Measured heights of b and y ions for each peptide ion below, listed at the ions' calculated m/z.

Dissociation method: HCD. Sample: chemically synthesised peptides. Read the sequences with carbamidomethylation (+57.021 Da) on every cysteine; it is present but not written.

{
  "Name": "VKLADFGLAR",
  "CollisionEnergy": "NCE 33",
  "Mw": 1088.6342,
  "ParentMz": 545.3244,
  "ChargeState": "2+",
  "peaks": [[175.119, 0.07, "y1+"], [228.171, 0.16, "b2+"], [246.156, 0.01, "y2+"], [341.255, 0.08, "b3+"], [416.262, 0.06, "y4+"], [495.790, 0.27, "y9++"], [527.319, 0.02, "b5+"], [563.330, 0.34, "y5+"], [678.357, 0.20, "y6+"], [749.394, 0.51, "y7+"], [862.478, 1.00, "y8+"], [990.573, 0.03, "y9+"]]
}

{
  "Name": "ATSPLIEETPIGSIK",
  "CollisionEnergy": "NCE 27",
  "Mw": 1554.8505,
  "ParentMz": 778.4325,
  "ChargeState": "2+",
  "peaks": [[147.113, 0.02, "y1+"], [173.092, 0.02, "b2+"], [260.197, 0.02, "y2+"], [357.177, 0.02, "b4+"], [404.250, 0.05, "y4+"], [470.261, 0.08, "b5+"], [543.806, 0.01, "y10++"], [583.345, 0.08, "b6+"], [614.387, 0.15, "y6+"], [648.874, 1.00, "y12++"], [692.390, 0.30, "y13++"], [712.388, 0.02, "b7+"], [715.435, 0.13, "y7+"], [841.430, 0.01, "b8+"], [844.477, 0.20, "y8+"], [942.478, 0.01, "b9+"], [973.520, 0.62, "y9+"], [1086.604, 0.35, "y10+"], [1199.688, 0.07, "y11+"], [1296.741, 0.13, "y12+"], [1383.773, 0.03, "y13+"]]
}

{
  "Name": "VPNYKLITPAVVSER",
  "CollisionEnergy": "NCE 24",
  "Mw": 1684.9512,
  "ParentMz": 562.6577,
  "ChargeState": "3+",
  "peaks": [[175.119, 0.03, "y1+"], [197.128, 0.06, "b2+"], [245.635, 0.02, "y4++"], [295.169, 0.03, "y5++"], [304.162, 0.02, "y2+"], [379.214, 1.00, "y7++"], [391.194, 0.16, "y3+"], [414.753, 0.03, "b7++"], [429.738, 0.17, "y8++"], [465.276, 0.18, "b8++"], [474.235, 0.02, "b4+"], [490.262, 0.32, "y4+"], [513.803, 0.02, "b9++"], [549.321, 0.17, "b10++"], [589.330, 0.28, "y5+"], [598.856, 0.11, "b11++"], [602.330, 0.02, "b5+"], [606.869, 0.02, "y11++"], [648.390, 0.03, "b12++"], [660.367, 0.14, "y6+"], [688.401, 0.03, "y12++"], [715.414, 0.05, "b6+"], [745.422, 0.16, "y13++"], [757.420, 0.56, "y7+"], [793.949, 0.23, "y14++"], [828.498, 0.08, "b7+"], [858.468, 0.07, "y8+"], [929.545, 0.25, "b8+"], [971.552, 0.02, "y9+"], [1084.636, 0.01, "y10+"], [1097.635, 0.04, "b10+"], [1196.704, 0.01, "b11+"]]
}

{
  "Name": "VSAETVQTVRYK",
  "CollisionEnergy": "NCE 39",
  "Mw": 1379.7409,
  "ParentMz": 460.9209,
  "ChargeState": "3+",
  "peaks": [[147.113, 0.16, "y1+"], [187.108, 0.33, "b2+"], [258.145, 0.02, "b3+"], [283.176, 0.02, "y4++"], [310.176, 0.15, "y2+"], [333.700, 0.02, "y5++"], [387.187, 0.02, "b4+"], [397.730, 0.09, "y6++"], [447.264, 0.09, "y7++"], [466.277, 0.25, "y3+"], [488.235, 0.03, "b5+"], [497.788, 0.09, "y8++"], [562.309, 0.05, "y9++"], [565.346, 0.23, "y4+"], [597.828, 0.02, "y10++"], [641.344, 0.04, "y11++"], [666.393, 0.69, "y5+"], [794.452, 1.00, "y6+"], [893.520, 0.34, "y7+"], [994.568, 0.31, "y8+"], [1123.611, 0.10, "y9+"]]
}

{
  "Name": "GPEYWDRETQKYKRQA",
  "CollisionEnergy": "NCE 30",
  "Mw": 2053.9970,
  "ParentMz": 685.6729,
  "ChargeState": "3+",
  "peaks": [[155.081, 0.53, "b2+"], [218.114, 0.03, "y2+"], [284.124, 0.67, "b3+"], [333.190, 0.08, "y5++"], [374.215, 0.11, "y3+"], [397.238, 0.16, "y6++"], [447.187, 0.12, "b4+"], [461.267, 0.05, "y7++"], [502.310, 0.25, "y4+"], [511.791, 0.23, "y8++"], [567.746, 0.04, "b9++"], [631.775, 0.04, "b10++"], [633.267, 0.06, "b5+"], [654.363, 0.63, "y10++"], [665.373, 0.67, "y5+"], [695.823, 0.08, "b11++"], [711.876, 0.36, "y11++"], [748.294, 0.10, "b6+"], [777.355, 0.12, "b12++"], [793.468, 0.24, "y6+"], [804.916, 0.95, "y12++"], [841.402, 0.02, "b13++"], [886.447, 1.00, "y13++"], [919.453, 0.05, "b14++"], [921.526, 0.08, "y7+"], [950.969, 0.71, "y14++"], [999.495, 0.02, "y15++"], [1033.437, 0.11, "b8+"], [1134.485, 0.07, "b9+"], [1262.544, 0.09, "b10+"], [1390.639, 0.02, "b11+"]]
}

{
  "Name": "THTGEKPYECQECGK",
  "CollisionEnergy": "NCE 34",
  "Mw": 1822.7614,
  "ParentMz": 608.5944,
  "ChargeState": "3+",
  "peaks": [[147.113, 0.08, "y1+"], [204.134, 0.18, "y2+"], [239.114, 1.00, "b2+"], [340.162, 0.10, "b3+"], [364.165, 0.26, "y3+"], [397.183, 0.01, "b4+"], [457.722, 0.02, "b8++"], [493.208, 0.10, "y4+"], [522.243, 0.02, "b9++"], [526.226, 0.06, "b5+"], [585.731, 0.15, "y9++"], [621.266, 0.06, "y5+"], [649.779, 0.14, "y10++"], [654.321, 0.04, "b6+"], [666.288, 0.02, "b11++"], [730.809, 0.01, "b12++"], [742.811, 0.10, "y12++"], [781.297, 0.23, "y6+"], [793.335, 0.40, "y13++"], [910.339, 0.18, "y7+"], [1073.403, 0.13, "y8+"], [1170.455, 0.53, "y9+"], [1298.550, 0.03, "y10+"]]
}